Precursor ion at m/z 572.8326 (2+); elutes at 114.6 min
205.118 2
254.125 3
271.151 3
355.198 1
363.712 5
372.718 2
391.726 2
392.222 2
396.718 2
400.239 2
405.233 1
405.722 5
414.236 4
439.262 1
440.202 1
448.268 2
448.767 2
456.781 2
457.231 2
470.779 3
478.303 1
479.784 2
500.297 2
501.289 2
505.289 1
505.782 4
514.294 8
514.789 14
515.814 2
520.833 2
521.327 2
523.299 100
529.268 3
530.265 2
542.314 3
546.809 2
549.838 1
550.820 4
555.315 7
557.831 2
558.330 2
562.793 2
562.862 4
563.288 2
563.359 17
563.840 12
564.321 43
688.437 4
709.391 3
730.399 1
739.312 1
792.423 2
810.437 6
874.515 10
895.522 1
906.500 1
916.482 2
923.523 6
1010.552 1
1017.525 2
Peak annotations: 205.118: y2; 688.437: y6; 874.515: y7; 515.814: y8^2; 271.151: b2; 457.231: b3; 363.712: b5^2; 414.236: b6^2; 470.779: b7^2; 514.294: b8^2; 558.330: y5-NH3; 254.125: b2-NH3; 440.202: b3-NH3; 709.391: b5-NH3; 355.198: b5-NH3^2; 810.437: b6-NH3; 405.233: b6-H2O^2; 405.722: b6-NH3^2; 923.523: b7-NH3; 1010.552: b8-NH3; 505.289: b8-H2O^2; 505.782: b8-NH3^2; 564.321: prec-NH3^2
Peptide call: NRWLRTISV
Confidence: near certain
Mods: none
Formula: C51H85N17O13
Share of listed intensity explained: 36%
Backbone bonds with an ion: 7 of 8
Organism: Homo sapiens
Order not fixed by the main ion series: L4-R5

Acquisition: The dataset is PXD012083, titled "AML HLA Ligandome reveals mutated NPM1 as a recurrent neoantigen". The sample analysed here came from Homo sapiens. Experimental condition: material: peripheral blood mononuclear cells; clinical group: acute myeloid leukemia; extract: HLA-bound peptides (immunoprecipitation). The experiment did not involve protease digestion of the sample. Note that fragmentation was by CID.